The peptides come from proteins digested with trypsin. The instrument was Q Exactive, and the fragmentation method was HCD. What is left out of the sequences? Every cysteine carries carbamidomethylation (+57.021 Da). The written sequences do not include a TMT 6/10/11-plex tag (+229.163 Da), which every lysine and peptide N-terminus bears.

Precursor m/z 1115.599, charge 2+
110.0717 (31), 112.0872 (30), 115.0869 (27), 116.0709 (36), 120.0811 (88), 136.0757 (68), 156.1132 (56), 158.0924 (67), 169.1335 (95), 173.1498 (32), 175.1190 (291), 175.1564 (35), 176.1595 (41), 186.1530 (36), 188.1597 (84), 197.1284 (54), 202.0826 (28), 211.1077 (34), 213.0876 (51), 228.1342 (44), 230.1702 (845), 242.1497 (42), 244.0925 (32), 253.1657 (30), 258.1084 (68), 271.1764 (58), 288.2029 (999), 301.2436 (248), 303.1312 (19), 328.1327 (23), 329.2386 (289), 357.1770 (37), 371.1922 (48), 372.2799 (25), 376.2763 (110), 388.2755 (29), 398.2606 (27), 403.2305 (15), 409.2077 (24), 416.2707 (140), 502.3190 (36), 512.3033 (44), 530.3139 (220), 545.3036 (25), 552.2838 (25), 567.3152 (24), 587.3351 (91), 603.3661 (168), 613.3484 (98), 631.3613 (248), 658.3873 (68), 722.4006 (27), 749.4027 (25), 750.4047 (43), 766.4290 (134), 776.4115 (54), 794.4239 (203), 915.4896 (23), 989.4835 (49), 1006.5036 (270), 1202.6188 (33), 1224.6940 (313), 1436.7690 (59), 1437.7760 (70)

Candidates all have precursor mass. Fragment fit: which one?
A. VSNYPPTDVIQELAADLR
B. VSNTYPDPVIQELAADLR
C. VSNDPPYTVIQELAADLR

Selected: B, VSNTYPDPVIQELAADLR. Matched b and y ions: 10 for A, 15 for B and 10 for C.

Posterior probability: 99%
Explained peaks: [(112.0872, "imm(R-NH3)"), (136.0757, "imm(Y)"), (158.0924, "y1-NH3"), (169.1335, "internal-PV-CO"), (175.1190, "y1"), (197.1284, "internal-PV"), (202.0826, "internal-SN"), (213.0876, "internal-PD"), (230.1702, "cleaved tag"), (242.1497, "internal-IQ"), (258.1084, "internal-QE"), (271.1764, "y2-NH3"), (288.2029, "y2"), (301.2436, "a1"), (303.1312, "internal-SNT"), (329.2386, "b1"), (371.1922, "internal-IQE"), (388.2755, "a2"), (398.2606, "b2-H2O"), (403.2305, "y3"), (409.2077, "internal-PDPV"), (416.2707, "b2"), (502.3190, "a3"), (512.3033, "b3-H2O"), (530.3139, "b3"), (545.3036, "y5"), (567.3152, "internal-PVIQE"), (603.3661, "a4"), (613.3484, "b4-H2O"), (631.3613, "b4"), (658.3873, "y6"), (766.4290, "a5"), (776.4115, "b5-H2O"), (794.4239, "b5"), (915.4896, "y8"), (989.4835, "b7-NH3"), (1006.5036, "b7"), (1202.6188, "b9"), (1224.6940, "y11"), (1436.7690, "y13"), (1437.7760, "y13 13C")]